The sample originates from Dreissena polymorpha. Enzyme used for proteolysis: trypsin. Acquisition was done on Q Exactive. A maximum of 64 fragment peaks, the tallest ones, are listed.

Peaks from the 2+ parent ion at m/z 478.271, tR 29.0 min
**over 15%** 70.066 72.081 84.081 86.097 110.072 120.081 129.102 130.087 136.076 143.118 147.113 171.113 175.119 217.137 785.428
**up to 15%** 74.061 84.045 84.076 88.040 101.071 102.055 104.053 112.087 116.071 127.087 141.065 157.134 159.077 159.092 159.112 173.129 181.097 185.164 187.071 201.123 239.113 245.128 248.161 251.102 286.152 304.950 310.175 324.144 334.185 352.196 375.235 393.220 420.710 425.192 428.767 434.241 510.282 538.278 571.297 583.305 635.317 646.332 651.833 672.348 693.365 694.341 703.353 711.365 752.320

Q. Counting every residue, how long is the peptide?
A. The peptide is 8 residues long.

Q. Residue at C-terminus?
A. It is lysine (K).

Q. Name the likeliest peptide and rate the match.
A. {"AVLTHWTK": 0.99}

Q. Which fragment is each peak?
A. 72.081 is imm. V; 74.061 is imm. T; 84.081 is imm. K-NH3; 86.097 is imm. L/I; 110.072 is imm. H; 129.102 is y1-H2O; 130.087 is y1-NH3; 143.118 is a2; 147.113 is y1; 159.092 is imm. W; 171.113 is b2; 239.113 is TH internal; 248.161 is y2; 286.152 is y4++; 324.144 is HW internal; 334.185 is LTH-H2O internal; 352.196 is LTH internal; 393.220 is y6++; 425.192 is THW internal; 434.241 is y3; 538.278 is LTHW internal; 571.297 is y4; 672.348 is y5; 785.428 is y6

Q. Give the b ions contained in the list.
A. b2.

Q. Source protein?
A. Phosphotransferase (DPMN_066705, A0A9D3YWT8), residues 225 to 232.